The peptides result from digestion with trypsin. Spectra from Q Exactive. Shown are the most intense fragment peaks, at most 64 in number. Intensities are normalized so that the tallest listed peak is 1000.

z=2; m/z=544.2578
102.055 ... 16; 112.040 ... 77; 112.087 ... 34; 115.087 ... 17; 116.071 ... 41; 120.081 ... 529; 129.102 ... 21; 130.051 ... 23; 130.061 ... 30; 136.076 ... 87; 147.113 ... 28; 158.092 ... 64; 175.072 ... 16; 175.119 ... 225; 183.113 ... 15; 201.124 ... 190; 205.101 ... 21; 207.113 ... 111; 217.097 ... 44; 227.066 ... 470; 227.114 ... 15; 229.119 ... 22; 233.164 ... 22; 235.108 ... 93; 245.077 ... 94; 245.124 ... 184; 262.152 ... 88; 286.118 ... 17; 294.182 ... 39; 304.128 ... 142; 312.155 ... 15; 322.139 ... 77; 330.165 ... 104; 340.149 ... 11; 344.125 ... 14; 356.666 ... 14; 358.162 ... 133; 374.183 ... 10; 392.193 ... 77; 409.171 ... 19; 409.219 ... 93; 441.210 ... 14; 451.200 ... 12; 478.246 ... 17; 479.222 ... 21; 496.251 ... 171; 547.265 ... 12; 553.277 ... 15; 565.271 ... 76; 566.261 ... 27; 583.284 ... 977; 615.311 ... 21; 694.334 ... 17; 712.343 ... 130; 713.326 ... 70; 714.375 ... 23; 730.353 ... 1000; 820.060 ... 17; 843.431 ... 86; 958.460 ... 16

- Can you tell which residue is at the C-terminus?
  It is arginine (R).

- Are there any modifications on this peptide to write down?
  Yes: acetylation on the N-terminus.

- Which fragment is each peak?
  175.119 [y1 +R], 262.152 [y2 +S], 409.219 [y3 +F], 496.251 [y4 +S], 583.284 [y5 +S], 730.353 [y6 +F], 843.431 [y7 +L], 958.460 [y8 +D], 130.051 [b1 +[Acetyl]-S], 245.077 [b2 +D], 358.162 [b3 +L], 158.092 [y1-NH3], 245.124 [y2-NH3], 392.193 [y3-NH3], 478.246 [y4-H2O], 479.222 [y4-NH3], 565.271 [y5-H2O], 566.261 [y5-NH3], 712.343 [y6-H2O], 713.326 [y6-NH3], 227.066 [b2-H2O], 340.149 [b3-H2O], 102.055 [a1], 330.165 [a3], 175.072 [int. SS], 201.124 [int. DL-CO], 207.113 [int. FS-CO], 217.097 [int. FS-H2O], 229.119 [int. DL], 235.108 [int. FS], 304.128 [int. FSS-H2O], 322.139 [int. FSS], 409.171 [int. SSFS], 112.087 [imm. R-NH3], 120.081 [imm. F]

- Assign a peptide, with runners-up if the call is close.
  [Acetyl]-SDLFSSFSR, probability 99%

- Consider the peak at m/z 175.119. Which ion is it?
  The signal at m/z 175.119 corresponds to y1, namely the last residue (R), charge 1+.

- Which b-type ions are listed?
  b1, b2 and b3.